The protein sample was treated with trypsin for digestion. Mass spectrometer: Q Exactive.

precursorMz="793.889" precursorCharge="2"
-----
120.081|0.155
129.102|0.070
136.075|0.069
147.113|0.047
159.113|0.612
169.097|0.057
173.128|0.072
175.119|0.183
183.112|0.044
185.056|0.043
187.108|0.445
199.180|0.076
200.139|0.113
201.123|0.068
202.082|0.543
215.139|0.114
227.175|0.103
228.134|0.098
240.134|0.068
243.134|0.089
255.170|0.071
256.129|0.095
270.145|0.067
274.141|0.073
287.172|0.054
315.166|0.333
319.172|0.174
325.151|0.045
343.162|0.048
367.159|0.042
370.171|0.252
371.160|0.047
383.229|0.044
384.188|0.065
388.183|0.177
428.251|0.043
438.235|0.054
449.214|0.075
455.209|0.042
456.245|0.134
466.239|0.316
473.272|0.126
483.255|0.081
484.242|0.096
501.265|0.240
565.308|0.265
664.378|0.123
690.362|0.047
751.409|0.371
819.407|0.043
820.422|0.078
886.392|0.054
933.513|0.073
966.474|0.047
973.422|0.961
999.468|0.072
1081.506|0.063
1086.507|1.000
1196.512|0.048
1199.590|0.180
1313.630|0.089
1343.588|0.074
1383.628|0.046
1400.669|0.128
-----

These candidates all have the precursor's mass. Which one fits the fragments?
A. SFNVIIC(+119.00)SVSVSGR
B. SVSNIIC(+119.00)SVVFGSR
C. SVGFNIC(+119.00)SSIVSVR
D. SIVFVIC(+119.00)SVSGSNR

B
b and y ion matches: 2 for A, 15 for B, 3 for C and 2 for D.

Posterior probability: 90%
Fragment ions: y(9) 1086.507, y(8) 973.422, a(2) 159.113, internal-SN 202.082, b(2) 187.108, y(7) 751.409, internal-SNI 315.166, y(4) 466.239, y(5) 565.308, b(4)-18 370.171, b(5) 501.265, y(1) 175.119, y(10) 1199.590, b(4) 388.183, y(3) 319.172, immonium F 120.081, y(12) 1400.669, a(5) 473.272, y(6) 664.378, internal-NI-28 200.139, internal-II 227.175, internal-NI 228.134, b(5)-17 484.242, b(3)-18 256.129, y(11) 1313.630, b(5)-18 483.255, internal-II-28 199.180, y(4)-17 449.214, b(3) 274.141, b(2)-18 169.097, b(4)-17 371.160, y(12)-17 1383.628, internal-SNII 428.251